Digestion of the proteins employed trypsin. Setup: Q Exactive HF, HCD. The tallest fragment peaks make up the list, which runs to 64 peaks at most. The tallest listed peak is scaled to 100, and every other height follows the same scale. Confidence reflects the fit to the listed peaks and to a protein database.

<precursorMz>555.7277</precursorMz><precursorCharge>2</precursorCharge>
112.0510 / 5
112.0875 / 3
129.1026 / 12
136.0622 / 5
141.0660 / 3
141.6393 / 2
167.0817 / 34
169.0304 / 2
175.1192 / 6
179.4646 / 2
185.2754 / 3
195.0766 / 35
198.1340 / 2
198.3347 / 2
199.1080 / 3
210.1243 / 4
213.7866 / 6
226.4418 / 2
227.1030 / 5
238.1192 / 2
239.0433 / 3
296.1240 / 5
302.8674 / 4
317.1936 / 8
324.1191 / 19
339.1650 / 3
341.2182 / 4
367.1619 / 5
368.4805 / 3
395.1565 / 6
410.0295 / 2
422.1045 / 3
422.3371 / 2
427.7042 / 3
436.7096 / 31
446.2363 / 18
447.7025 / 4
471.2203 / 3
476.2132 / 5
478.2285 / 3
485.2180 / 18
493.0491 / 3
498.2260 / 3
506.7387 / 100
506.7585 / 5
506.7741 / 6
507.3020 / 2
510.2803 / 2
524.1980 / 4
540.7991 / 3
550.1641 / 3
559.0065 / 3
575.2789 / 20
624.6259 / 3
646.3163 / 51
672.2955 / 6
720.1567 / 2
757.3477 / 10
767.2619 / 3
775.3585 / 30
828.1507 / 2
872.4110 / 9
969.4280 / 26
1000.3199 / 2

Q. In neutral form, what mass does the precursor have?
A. Taking the proton mass 1.00728 off the m/z and then multiplying by 2 gives 1109.441 Da.

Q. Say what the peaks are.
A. 175.1192 = y1 | 317.1936 = y3 | 446.2363 = y4 | 575.2789 = y5 | 646.3163 = y6 | 775.3585 = y7 | 872.4110 = y8 | 436.7096 = y8^2 | 239.0433 = b2 | 757.3477 = y7-H2O | 427.7042 = y8-H2O^2 | 471.2203 = y9-H3PO4^2 | 141.0660 = b2-H3PO4 | 238.1192 = b3-H3PO4 | 367.1619 = b4-H3PO4 | 506.7387 = parent-H3PO4^2 | 199.1080 = internal PE-CO | 227.1030 = internal PE | 112.0875 = imm. R-NH3

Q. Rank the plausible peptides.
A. AS[Phospho]PEAEEAAR [0.99]

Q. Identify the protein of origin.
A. Sprouty-related, EVH1 domain-containing protein 3 (SPRED3, Q2MJR0), residues 287 to 296.

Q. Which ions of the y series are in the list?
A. y1, y3, y4, y5, y6, y7 and y8.

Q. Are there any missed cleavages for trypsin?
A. It has none.

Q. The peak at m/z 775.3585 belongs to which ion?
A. The ion y7 gives the peak at m/z 775.3585; it corresponds to the last 7 residues (EAEEAAR), charge 1+.